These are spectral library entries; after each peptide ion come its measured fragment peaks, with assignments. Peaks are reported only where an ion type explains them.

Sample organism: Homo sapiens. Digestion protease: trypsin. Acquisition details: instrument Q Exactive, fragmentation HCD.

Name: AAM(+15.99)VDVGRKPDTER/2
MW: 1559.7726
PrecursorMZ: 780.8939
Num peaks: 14
143.080 1 b2
175.119 6 y1
290.116 1 b3
405.209 12 y3
529.290 15 y9++
617.287 2 y5
745.382 1 y6
748.892 100 p-CH4SO++
771.888 4 p-H2O++
772.382 4 p-NH3++
1092.579 6 b11-CH4SO
1156.572 5 b11
1322.669 2 b13-CH4SO
1386.668 1 b13
Probability: 0.99